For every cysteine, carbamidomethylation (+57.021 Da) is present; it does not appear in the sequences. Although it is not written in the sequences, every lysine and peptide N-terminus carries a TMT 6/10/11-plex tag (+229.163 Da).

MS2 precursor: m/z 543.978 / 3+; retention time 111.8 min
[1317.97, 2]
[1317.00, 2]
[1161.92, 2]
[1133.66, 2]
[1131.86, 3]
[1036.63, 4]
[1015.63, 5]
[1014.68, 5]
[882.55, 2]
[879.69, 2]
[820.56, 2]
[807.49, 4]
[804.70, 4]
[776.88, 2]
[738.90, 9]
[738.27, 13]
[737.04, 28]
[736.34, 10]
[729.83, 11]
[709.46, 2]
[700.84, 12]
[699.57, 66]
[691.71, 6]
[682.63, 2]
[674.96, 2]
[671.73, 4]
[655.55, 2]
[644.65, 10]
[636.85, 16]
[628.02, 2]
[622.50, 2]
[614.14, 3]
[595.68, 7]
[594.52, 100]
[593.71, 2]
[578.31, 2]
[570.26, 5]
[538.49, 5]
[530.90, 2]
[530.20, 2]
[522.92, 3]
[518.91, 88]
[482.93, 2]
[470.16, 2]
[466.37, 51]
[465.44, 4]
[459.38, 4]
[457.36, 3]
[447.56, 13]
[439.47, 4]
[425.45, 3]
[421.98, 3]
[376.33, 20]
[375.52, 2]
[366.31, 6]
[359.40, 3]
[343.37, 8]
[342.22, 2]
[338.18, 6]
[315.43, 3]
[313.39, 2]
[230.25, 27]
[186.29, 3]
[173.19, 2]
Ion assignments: 594.52: y(3) | 518.91: b(7) 2+ | 699.57: b(4) | 466.37: y(6) 2+ | 376.33: y(1) | 447.56: y(2) | 644.65: y(9) 2+ | 343.37: b(1) | 595.68: y(3) M+1 | 366.31: y(4) 2+ | 1036.63: b(7) | 359.40: y(1)-NH3 | 315.43: a(1) | 457.36: y(6)-H2O 2+ | 628.02: b(9) 2+
Interpretation: LVQEVTDFAK plus a sodium ion in place of a proton (+21.982 Da), site not determined (good)

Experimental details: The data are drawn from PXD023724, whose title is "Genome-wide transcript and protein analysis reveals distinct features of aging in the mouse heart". The material is from Mus musculus. Cross-sectional aging study of hearts from genetically diverse Diversity Outbred mice at 6, 12 and 18 months of age, combining transcriptome and TMT proteome data to find age-related changes and genetic loci modulating them. Ten mice of mixed age and sex were labelled per TMT 10-plex batch, and each batch was fractionated. Digestion protease: trypsin. Instrument: Orbitrap Fusion (fragmentation by CID). Fragment masses are of low resolution, good to about 0.5 m/z.